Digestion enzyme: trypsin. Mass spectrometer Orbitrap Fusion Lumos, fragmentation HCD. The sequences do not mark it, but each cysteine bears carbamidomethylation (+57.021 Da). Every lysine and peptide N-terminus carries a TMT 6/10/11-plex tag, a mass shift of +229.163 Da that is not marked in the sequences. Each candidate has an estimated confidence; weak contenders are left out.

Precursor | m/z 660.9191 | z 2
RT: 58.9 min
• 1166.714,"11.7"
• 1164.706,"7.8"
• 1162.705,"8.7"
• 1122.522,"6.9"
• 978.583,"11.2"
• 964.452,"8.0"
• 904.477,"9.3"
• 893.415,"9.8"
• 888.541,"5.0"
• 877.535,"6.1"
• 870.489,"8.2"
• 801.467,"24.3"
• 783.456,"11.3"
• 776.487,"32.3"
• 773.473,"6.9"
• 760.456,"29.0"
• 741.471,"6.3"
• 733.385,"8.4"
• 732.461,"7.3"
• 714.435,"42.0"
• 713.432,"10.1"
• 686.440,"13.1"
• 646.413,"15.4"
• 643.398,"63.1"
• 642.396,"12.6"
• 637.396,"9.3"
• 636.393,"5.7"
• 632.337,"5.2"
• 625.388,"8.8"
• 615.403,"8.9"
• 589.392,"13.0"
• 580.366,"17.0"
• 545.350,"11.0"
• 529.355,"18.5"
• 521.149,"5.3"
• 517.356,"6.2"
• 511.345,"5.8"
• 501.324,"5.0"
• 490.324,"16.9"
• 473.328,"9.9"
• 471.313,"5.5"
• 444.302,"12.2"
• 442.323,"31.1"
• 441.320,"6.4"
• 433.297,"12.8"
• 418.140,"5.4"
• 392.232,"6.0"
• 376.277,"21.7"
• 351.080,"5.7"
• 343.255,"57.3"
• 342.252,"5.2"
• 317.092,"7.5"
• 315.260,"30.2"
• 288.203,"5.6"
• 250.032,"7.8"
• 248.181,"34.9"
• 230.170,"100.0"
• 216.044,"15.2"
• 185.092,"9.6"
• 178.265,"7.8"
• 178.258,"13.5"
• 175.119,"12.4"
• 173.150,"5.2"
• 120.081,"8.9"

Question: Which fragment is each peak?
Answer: 230.17 is whole tag | 343.26 is b(1) | 776.49 is y(5) | 315.26 is a(1) | 376.28 is y(1) | 580.37 is y(3) | 433.30 is y(2) | 444.30 is b(2) | 978.58 is y(7) | 545.35 is b(3) | 120.08 is immonium F | 741.47 is b(5) | 517.36 is a(3) | 877.54 is y(6) | 888.54 is b(6)

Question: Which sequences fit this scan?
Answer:
#1 LTTPVFGK - confident, 99%